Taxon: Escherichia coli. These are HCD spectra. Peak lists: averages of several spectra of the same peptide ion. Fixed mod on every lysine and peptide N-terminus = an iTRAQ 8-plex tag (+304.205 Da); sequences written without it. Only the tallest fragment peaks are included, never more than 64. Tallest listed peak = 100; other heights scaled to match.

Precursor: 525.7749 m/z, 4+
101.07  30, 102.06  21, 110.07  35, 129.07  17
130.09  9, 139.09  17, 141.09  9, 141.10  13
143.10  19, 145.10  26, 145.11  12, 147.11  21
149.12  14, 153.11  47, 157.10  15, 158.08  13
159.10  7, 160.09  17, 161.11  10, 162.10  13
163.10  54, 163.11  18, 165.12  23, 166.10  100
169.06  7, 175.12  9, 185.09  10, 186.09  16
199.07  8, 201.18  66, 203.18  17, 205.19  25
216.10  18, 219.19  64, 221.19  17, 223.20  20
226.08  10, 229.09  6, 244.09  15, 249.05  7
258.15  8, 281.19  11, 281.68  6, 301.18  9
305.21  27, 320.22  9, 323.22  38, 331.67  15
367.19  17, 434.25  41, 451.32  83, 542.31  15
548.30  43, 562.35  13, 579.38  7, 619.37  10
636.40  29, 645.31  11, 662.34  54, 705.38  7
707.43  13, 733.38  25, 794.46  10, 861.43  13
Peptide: ENNAQTTNESAGQK 0.99
Mods: only the fixed ones
Formula: C71[13C]14H142N26[15N]2O33
Share of listed intensity explained: 33%
Bonds covered: 10 of 13
Organism: Escherichia coli
Order not shown by the fragments: T6-E9
Matched peaks: {"y1": 451.32, "b3": 662.34, "b2": 548.30, "b1": 434.25, "imm(Q)": 101.07, "y3": 636.40, "whole tag": 305.21, "b4": 733.38, "imm(E)": 102.06, "int. SAG": 216.10, "y2-NH3": 562.35, "y4": 707.43, "b5": 861.43, "b3-NH3": 645.31, "y5": 794.46, "y3-NH3": 619.37, "a4": 705.38, "y2": 579.38, "y2-NH3(2+)": 281.68}